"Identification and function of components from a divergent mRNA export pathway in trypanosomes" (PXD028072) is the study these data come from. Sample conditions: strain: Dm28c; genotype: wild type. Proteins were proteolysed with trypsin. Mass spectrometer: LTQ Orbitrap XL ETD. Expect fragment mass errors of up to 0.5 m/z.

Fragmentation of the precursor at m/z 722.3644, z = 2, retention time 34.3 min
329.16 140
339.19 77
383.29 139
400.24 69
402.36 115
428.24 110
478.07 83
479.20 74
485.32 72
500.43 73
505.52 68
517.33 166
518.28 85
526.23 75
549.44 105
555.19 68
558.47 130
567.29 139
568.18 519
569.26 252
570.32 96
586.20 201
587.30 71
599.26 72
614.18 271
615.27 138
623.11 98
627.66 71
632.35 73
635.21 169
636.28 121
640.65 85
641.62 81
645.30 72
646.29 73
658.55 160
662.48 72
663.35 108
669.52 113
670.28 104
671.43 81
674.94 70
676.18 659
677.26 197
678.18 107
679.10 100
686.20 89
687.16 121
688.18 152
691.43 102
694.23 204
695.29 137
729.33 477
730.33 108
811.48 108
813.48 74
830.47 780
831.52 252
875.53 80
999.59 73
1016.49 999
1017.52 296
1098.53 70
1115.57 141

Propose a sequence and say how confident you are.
{"AGAEVWTPDDKVR": "confident, 99%"}

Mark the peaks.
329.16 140 b4
339.19 77 unknown
383.29 139 unknown
400.24 69 a5
402.36 115 y3
428.24 110 b5
478.07 83 unknown
479.20 74 unknown
485.32 72 unknown
500.43 73 unknown
505.52 68 unknown
517.33 166 y4
518.28 85 unknown
526.23 75 unknown
549.44 105 unknown
555.19 68 unknown
558.47 130 y9++
567.29 139 unknown
568.18 519 unknown
569.26 252 unknown
570.32 96 unknown
586.20 201 unknown
587.30 71 unknown
599.26 72 unknown
614.18 271 b6
615.27 138 unknown
623.11 98 unknown
627.66 71 unknown
632.35 73 y5
635.21 169 unknown
636.28 121 unknown
640.65 85 unknown
641.62 81 unknown
645.30 72 unknown
646.29 73 unknown
658.55 160 y11++
662.48 72 unknown
663.35 108 unknown
669.52 113 unknown
670.28 104 unknown
671.43 81 unknown
674.94 70 unknown
676.18 659 unknown
677.26 197 unknown
678.18 107 unknown
679.10 100 unknown
686.20 89 unknown
687.16 121 unknown
688.18 152 unknown
691.43 102 unknown
694.23 204 unknown
695.29 137 unknown
729.33 477 y6
730.33 108 y6 isotope
811.48 108 unknown
813.48 74 y7-NH3
830.47 780 y7
831.52 252 y7 isotope
875.53 80 unknown
999.59 73 y8-NH3
1016.49 999 y8
1017.52 296 y8 isotope
1098.53 70 y9-NH3
1115.57 141 y9

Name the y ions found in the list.
y3, y4, y5, y6, y7, y8, y9 and y11.